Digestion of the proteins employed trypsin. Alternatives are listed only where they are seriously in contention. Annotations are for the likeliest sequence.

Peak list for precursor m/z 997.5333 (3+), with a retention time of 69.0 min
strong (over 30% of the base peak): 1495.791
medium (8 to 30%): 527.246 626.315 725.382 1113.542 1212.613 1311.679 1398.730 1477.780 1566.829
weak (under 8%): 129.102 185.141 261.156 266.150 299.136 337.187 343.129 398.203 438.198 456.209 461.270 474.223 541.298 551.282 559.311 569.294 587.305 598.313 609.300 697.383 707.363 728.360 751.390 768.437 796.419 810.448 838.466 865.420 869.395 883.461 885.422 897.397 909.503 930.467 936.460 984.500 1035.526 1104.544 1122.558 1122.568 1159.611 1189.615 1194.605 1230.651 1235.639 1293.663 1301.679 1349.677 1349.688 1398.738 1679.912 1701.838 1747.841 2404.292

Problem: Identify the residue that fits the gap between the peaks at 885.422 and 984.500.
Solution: That is a gap of 99.078, so it matches valine (V) (residue mass 99.068).

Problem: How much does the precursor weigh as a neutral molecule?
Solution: 2989.578 Da, obtained as 3 × (m/z − 1.00728).

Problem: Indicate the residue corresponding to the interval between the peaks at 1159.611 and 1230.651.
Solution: Peak-to-peak difference 71.040; matches alanine (A), residue mass 71.037.

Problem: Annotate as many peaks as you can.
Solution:
mz,ion
261.156,y2 +NK
461.270,y4 +SL
768.437,y7 +HAV
883.461,y8 +D
1159.611,y10 +YL
1230.651,y11 +A
1301.679,y12 +A
1398.738,y13 +P
1566.829,y15 +AP
1679.912,y16 +I
2404.292,y23
474.223,b5
587.305,b6 +I
885.422,b9 +PSN
984.500,b10 +V
1113.542,b11 +E
1212.613,b12 +V
1311.679,b13 +V
1495.791,b15 +IA
129.102,y1-H2O
456.209,b5-H2O
569.294,b6-H2O
1194.605,b12-H2O
1293.663,b13-H2O
1477.780,b15-H2O
559.311,a6
266.150,internal APP
299.136,internal PSN
337.187,internal APPA
398.203,internal PSNV
527.246,internal PSNVE
626.315,internal PSNVEV

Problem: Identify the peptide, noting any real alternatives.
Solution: LN[Deamidated]SASIPSNVEVVIAPPAAYLDHAVSLNK
Match confidence: 0.90